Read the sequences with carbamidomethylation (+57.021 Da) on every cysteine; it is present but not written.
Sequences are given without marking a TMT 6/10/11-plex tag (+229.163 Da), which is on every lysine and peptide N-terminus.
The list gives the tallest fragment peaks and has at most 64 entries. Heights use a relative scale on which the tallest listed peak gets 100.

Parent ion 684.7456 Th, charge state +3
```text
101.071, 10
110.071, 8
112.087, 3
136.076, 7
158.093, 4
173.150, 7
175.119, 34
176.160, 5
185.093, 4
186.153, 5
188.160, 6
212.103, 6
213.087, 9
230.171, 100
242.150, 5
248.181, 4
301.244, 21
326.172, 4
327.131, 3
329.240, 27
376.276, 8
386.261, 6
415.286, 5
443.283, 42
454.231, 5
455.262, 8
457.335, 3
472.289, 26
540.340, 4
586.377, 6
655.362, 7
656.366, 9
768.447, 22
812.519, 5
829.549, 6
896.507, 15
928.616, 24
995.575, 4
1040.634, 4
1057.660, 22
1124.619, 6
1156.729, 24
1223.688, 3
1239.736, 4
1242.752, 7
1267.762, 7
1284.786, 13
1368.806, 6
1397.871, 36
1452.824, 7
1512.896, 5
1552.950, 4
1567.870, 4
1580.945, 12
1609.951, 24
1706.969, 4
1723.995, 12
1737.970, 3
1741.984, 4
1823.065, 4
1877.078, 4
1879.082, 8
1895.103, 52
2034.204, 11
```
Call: VNPDLQVEVKPSIR
Est. probability: 99%
Mods: only the fixed ones
Elemental formula: C86[13C]8H160N22[15N]2O26
Monoisotopic mass: 2051.2145 Da
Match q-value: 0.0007
Protein's organism: Homo sapiens
Precursor neutral mass: 2051.215 Da
Order taken from the database: P11-I13
What each peak is:
tag ion: 230.171
b2: 443.283
y10: 1397.871
y1: 175.119
b1: 329.240
y4: 472.289
y8: 1156.729
y6: 928.616
y12: 1609.951
y7: 1057.660
b5: 768.447
a1: 301.244
b6: 896.507
y9: 1284.786
b10: 1580.945
y13: 1723.995
immonium Q: 101.071
internal PD: 213.087
y4-NH3: 455.262
b4: 655.362
y9-NH3: 1267.762
y5: 829.549
b8: 1124.619
internal EVK: 586.377
internal NP: 212.103
internal LQ: 242.150
y5-NH3: 812.519
y11: 1512.896
a2: 415.286
internal PDLQ: 454.231
b7: 995.575
b3: 540.340
internal PS: 185.093
y13-NH3: 1706.969
y7-NH3: 1040.634
internal PDL: 326.172
y1-NH3: 158.093
a10: 1552.950
immonium R-NH3: 112.087
b9: 1223.688
internal VK: 457.335
internal NPD: 327.131

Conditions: Sample: Homo sapiens. Sample conditions: strain: iPSC line with NKX2-1 GFP and SFTPC tdTomato reporters; material: iPSC-derived alveolar epithelial type 2 cells; genotype: doxycycline-inducible KRAS G12D in AAVS1; extract: whole proteome; tmt mix: doxycycline vs vehicle. Protein cleavage by trypsin. Spectra were acquired on Q Exactive HF-X. Multiply charged fragments may be listed at their singly charged m/z, since the data were charge-deconvoluted.